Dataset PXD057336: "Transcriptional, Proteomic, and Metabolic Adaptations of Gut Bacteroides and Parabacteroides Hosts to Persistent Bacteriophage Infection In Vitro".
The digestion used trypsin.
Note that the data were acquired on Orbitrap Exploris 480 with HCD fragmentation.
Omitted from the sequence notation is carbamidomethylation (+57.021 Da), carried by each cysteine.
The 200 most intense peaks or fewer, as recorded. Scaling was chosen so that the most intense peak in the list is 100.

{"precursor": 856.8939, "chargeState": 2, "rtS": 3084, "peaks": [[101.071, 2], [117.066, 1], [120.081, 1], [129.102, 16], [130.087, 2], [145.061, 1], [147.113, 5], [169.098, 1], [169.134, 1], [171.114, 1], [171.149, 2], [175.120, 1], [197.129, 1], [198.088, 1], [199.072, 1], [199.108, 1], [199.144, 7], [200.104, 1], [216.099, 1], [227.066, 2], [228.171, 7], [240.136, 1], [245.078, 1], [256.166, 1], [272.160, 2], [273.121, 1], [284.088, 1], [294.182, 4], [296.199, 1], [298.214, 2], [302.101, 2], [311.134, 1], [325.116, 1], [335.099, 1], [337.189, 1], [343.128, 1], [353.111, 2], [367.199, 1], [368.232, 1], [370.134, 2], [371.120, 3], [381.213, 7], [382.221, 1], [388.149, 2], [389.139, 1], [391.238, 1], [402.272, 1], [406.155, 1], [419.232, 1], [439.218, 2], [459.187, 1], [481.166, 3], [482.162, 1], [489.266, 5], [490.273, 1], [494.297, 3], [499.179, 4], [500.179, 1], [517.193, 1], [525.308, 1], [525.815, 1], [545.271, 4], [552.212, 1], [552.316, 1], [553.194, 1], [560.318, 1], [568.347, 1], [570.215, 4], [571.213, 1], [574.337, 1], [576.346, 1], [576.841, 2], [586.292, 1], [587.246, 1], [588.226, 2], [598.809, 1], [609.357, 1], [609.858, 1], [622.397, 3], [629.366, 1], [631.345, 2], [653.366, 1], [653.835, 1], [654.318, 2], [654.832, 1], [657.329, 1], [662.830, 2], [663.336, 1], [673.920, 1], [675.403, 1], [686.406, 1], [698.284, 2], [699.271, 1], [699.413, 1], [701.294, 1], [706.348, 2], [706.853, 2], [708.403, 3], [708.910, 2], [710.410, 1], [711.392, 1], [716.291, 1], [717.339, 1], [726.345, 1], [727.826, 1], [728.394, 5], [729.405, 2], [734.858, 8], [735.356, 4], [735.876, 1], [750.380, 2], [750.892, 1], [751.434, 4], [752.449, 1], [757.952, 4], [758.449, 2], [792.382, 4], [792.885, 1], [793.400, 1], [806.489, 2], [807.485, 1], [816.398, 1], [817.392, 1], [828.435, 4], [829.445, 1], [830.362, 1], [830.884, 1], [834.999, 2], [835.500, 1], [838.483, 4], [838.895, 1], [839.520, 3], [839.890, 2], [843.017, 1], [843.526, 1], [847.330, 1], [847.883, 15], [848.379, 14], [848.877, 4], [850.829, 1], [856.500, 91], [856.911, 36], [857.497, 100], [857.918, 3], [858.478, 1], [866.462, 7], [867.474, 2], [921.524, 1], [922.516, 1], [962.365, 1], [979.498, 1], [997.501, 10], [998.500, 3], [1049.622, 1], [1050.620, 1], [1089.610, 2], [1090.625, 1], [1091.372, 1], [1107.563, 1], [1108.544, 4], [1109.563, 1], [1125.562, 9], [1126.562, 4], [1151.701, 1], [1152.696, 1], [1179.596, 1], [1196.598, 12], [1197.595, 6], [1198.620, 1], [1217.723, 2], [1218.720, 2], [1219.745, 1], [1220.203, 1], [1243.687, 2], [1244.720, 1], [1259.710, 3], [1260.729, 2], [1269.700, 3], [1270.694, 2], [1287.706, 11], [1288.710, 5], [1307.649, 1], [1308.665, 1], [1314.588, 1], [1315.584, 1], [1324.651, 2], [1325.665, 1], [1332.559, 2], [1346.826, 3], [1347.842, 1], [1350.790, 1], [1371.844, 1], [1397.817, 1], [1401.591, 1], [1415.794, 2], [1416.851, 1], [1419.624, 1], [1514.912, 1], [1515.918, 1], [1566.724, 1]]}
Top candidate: EDGSQAQMDEKLSFK
Probability: 0.99
Cleavages seen: 14 of 14
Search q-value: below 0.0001
Observed mass: 1711.773 Da
Order taken from the database: none
Fragment annotation: imm. Q = 101.07; internal GS-CO = 117.07; imm. F = 120.08; y1-H2O = 129.10; y1-NH3 = 130.09; internal GS = 145.06; y1 = 147.11; internal SQ-H2O = 198.09; internal QA = 200.10; internal SQ = 216.10; b2-H2O = 227.07; b2 = 245.08; internal GSQ = 273.12; b3-H2O = 284.09; y2 = 294.18; b3 = 302.10; b4-H2O = 371.12; y3 = 381.21; internal DGSQ = 388.15; y4 = 494.30; b5-H2O = 499.18; b5-H2O isotope = 500.18; b5 = 517.19; b6-H2O = 570.22; b6-H2O isotope = 571.21; b6 = 588.23; y10++ = 598.81; y5 = 622.40; y11-H2O++ = 653.84; y11-NH3++ = 654.32; y11++ = 662.83; y11++ isotope = 663.34; b7-H2O = 698.28; b13-H2O++ = 701.29; y12++ = 706.35; y12++ isotope = 706.85; b7 = 716.29; y13-NH3++ = 726.35; y13++ = 734.86; y13++ isotope = 735.36; y6 = 751.43; y14++ = 792.38; y14++ isotope = 792.89; b8 = 847.33; prec-H2O++ = 847.88; prec-H2O++ isotope = 848.38; prec-H2O++ 2nd isotope = 848.88; y7 = 866.46; b9 = 962.37; y8-H2O = 979.50; y8 = 997.50; y8 isotope = 998.50; y9-H2O = 1107.56; y9-NH3 = 1108.54; y9 = 1125.56; y9 isotope = 1126.56; y10 = 1196.60; y10 isotope = 1197.60; y11-NH3 = 1307.65; y11 = 1324.65; y11 isotope = 1325.67; b12 = 1332.56; b13-H2O = 1401.59; b13 = 1419.62; y14-NH3 = 1566.72